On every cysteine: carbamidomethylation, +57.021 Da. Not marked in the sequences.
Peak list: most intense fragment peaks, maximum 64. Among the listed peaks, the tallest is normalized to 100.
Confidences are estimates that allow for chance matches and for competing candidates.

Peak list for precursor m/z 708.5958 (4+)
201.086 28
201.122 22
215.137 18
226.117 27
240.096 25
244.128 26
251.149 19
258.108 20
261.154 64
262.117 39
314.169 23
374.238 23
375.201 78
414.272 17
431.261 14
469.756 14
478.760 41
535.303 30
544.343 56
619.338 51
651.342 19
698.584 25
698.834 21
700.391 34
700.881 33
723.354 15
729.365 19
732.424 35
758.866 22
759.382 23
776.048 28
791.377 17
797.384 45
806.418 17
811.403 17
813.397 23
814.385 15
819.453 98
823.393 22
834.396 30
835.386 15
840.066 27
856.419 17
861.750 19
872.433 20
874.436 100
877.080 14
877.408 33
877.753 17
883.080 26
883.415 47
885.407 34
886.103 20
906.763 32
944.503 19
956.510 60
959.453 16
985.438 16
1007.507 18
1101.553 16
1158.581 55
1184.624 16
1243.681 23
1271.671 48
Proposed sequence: LAEQGM(+15.99)ADRVVEACTDLHSIGSTLNK, confident, 99%
Modifications: oxidation on M6
Chemical formula: C116H195N35O43S2
Mass error: -1.7 ppm
Matched intensity: 40%
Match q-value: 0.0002
Precursor neutral mass: 2830.354 Da
Order not shown by the fragments: G5-M6, A7-V11, C14-T15, G21-T23, N25-K26
Interpreted peaks: y8 (819.45), y2 (261.15), y9 (956.51), y6 (619.34), y24+++ 13C (883.42), y22+++ (797.38), y9++ (478.76), y7 (732.42), y25+++ (906.76), y10++ (535.30), y23+++ (840.07), y24+++ (883.08), y2-NH3 (244.13), b3 (314.17), y3 (374.24), y15++ (823.39), y14++ (758.87), y20+++ (729.37), y11 (1184.62), y13++ (723.35), y15-H2O++ (814.39), y9-H2O++ (469.76)

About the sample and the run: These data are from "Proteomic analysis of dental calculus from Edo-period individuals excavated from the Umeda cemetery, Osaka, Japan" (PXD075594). Sample conditions: organism: Homo sapiens; material: dental calculus (archaeological). Proteins were digested with trypsin. Setup: Q Exactive Plus, HCD.